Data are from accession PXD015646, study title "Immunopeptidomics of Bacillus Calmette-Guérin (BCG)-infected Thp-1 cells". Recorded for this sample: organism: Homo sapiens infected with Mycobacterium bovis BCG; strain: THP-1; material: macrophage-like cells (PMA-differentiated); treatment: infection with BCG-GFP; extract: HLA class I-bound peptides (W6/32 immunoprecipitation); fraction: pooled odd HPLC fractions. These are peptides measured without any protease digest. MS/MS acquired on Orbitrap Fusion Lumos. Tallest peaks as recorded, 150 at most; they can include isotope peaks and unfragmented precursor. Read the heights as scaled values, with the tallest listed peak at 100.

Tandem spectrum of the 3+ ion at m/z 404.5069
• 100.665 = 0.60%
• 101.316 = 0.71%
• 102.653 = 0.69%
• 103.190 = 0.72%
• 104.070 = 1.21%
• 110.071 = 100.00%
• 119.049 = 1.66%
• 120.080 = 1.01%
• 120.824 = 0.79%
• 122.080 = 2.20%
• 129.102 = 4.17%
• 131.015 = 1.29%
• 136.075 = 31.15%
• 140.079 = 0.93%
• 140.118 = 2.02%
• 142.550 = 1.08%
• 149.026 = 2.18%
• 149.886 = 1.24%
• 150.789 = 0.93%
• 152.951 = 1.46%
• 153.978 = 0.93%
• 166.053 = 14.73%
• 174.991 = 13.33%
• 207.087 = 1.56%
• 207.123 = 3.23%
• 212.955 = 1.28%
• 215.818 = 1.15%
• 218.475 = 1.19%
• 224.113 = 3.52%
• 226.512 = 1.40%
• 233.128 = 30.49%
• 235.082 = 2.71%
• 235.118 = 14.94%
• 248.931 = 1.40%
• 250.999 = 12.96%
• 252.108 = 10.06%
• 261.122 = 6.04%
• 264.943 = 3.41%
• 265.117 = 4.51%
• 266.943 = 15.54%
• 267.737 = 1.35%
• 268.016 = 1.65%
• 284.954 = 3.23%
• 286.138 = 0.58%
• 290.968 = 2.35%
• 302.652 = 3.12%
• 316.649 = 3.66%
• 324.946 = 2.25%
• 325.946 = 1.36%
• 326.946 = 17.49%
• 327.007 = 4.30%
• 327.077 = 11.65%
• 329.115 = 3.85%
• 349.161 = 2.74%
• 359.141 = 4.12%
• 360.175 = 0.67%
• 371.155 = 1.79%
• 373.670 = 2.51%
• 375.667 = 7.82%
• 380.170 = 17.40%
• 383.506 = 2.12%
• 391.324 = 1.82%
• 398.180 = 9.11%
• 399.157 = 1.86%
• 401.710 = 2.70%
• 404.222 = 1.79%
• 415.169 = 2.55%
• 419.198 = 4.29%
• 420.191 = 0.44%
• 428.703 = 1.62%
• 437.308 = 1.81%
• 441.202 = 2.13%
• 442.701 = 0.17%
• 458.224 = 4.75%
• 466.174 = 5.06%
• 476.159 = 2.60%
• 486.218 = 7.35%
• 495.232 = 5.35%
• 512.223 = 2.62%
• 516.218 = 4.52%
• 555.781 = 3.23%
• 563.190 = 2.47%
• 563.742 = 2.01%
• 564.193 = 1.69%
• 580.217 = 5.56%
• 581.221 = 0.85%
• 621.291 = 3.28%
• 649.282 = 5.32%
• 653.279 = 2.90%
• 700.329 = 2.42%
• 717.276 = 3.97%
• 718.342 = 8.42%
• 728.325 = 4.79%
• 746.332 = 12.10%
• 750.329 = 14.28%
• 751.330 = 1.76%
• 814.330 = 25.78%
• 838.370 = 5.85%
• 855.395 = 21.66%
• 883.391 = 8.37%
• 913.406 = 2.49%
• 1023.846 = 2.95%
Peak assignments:
  166.053 y1 +M[Oxidation]
  329.115 y2 +Y
  466.174 y3 +H
  580.217 y4 +N
  717.276 y5 +H
  359.141 y5^2+
  814.330 y6 +P
  235.118 b2 +HP
  398.180 b3 +Y
  495.232 b4 +P
  316.649 b5^2+ +H
  746.332 b6 +N
  373.670 b6^2+
  883.391 b7 +H
  265.117 y2-CH4SO
  516.218 y4-CH4SO
  563.190 y4-NH3
  653.279 y5-CH4SO
  750.329 y6-CH4SO
  399.157 y6-NH3^2+
  380.170 b3-H2O
  728.325 b6-H2O
  207.123 a2
  718.342 a6
  855.395 a7
  224.113 HN-CO internal
  233.128 PY-CO internal
  252.108 HN internal
  261.122 PY internal
  349.161 PHN internal
  415.169 NHY internal
  486.218 PHNH internal
  512.223 YPHN internal
  649.282 PHNHY internal
  110.071 immonium H
  136.075 immonium Y
  564.193 y4-NH3 isotope
  581.221 y4 isotope
  751.330 y6-CH4SO isotope
First choice: HPYPHNHYM[Oxidation]
Certainty: 0.99
Other possibilities: none found
Modifications: oxidation on M9
Chemical formula: C55H70N16O14S
Theoretical neutral mass: 1210.4978 Da
Precursor error: +0.9 ppm
Bond coverage: 7 of 8
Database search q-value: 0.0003
Precursor neutral mass: 1210.499 Da